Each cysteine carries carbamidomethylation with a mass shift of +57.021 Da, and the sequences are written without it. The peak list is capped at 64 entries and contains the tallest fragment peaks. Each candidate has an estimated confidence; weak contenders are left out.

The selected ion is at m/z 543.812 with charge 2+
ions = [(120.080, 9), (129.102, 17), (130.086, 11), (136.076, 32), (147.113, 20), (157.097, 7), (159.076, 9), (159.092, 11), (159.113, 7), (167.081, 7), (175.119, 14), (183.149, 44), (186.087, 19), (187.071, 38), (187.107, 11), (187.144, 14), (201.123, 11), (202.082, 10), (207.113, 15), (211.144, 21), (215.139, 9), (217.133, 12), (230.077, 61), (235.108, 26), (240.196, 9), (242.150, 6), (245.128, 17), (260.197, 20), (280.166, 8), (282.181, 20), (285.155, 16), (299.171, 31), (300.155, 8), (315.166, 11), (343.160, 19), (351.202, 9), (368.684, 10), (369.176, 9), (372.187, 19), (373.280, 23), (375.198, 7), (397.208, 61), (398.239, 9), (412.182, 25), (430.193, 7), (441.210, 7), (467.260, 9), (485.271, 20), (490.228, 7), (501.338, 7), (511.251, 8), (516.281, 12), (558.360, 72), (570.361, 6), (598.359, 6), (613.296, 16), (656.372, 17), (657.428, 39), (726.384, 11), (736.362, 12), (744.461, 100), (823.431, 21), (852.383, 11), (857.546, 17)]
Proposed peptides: {"[+43.0058]-GELSVGQLLK": "99%"}
PTMs: carbamylation on the N-terminus | Elemental formula: C47H83N13O16 | Calculated mass: 1085.6081 Da | Intensity explained: 46% | Bonds covered: 8 of 9 | Neutral mass: 1085.609 Da
Ion assignments: 147.11: y1, 260.20: y2, 373.28: y3, 501.34: y4, 558.36: y5, 657.43: y6, 744.46: y7, 857.55: y8, 230.08: b2, 343.16: b3, 430.19: b4, 129.10: y1-H2O, 130.09: y1-NH3, 412.18: b4-H2O, 511.25: b5-H2O, 202.08: a2, 315.17: a3, 285.16: int(VGQ), 299.17: int(GQL), 372.19: int(SVGQ), 398.24: int(VGQL)

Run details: Sample: Homo sapiens. Experimental condition: clinical group: histologically normal; time: adult; material: monocytes; extract: basic reversed-phase peptide fractionation; method: basic reversed-phase fractionation, LTQ Orbitrap Elite; fraction: 15. For digestion, trypsin was used. Fragment ions were generated by HCD.